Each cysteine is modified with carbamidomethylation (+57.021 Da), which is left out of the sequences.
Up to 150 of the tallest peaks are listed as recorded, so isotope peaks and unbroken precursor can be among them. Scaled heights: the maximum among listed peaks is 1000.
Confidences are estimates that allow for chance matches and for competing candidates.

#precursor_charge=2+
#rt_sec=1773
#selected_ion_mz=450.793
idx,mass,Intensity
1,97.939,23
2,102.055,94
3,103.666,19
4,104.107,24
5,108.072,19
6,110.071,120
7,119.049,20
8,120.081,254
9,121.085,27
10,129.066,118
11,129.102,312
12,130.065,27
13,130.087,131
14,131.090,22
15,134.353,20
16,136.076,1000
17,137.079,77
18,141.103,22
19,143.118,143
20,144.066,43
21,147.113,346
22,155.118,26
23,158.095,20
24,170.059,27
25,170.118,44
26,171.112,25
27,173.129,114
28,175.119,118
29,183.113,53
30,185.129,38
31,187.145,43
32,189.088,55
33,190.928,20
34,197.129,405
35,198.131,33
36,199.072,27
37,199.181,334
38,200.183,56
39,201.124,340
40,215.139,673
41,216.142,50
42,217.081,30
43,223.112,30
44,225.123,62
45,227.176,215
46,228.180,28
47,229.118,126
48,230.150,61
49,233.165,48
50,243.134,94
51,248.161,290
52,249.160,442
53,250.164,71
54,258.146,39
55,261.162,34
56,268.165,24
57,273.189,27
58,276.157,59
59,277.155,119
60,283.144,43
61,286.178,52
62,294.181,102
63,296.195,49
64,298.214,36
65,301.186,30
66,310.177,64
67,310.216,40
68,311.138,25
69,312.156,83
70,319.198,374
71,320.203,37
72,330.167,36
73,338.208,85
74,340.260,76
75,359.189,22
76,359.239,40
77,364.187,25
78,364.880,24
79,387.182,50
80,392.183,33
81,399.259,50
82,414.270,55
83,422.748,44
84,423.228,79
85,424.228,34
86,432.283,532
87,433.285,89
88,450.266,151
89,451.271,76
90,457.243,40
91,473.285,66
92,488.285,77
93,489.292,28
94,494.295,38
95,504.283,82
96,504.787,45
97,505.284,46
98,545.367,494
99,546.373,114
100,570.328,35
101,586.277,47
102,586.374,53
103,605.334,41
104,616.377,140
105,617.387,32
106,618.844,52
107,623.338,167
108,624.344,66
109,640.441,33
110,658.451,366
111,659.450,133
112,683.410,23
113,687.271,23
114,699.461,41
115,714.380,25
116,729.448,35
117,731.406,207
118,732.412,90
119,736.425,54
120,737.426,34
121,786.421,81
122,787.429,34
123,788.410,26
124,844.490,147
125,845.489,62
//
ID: EIIILATK [confident, 99%]
PTMs: none
Molecular formula: C42H77N9O12
Theoretical neutral mass: 899.5692 Da
Matched intensity: 37%
Precursor neutral mass: 899.571 Da
Residues the ladder does not order: E1-I2
Matched peaks:
- 102.055: a1
- 129.102: y1-H2O
- 130.087: y1-NH3
- 131.090: y1-NH3 M+1
- 147.113: y1
- 215.139: a2
- 216.142: a2 M+1
- 225.123: b2-H2O
- 230.150: y2-H2O
- 243.134: b2
- 248.161: y2
- 268.165: int. LAT-H2O
- 273.189: y5 2+
- 286.178: int. LAT
- 298.214: int. ILA
- 301.186: y3-H2O
- 319.198: y3
- 320.203: y3 M+1
- 338.208: b3-H2O
- 340.260: int. III
- 399.259: int. ILAT
- 414.270: y4-H2O
- 432.283: y4
- 433.285: y4 M+1
- 545.367: y5
- 546.373: y5 M+1
- 640.441: y6-H2O
- 658.451: y6
- 659.450: y6 M+1

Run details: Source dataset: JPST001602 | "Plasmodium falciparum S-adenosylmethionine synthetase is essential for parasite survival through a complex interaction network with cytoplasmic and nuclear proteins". Conditions of this sample: organism: Plasmodium falciparum; strain: NF54; extract: streptavidin pull-down of biotinylated proteins; method: nanoLC-MS/MS Orbitrap Exploris 480 DDA positive mode. Enzyme: trypsin. Peptides were fragmented with HCD.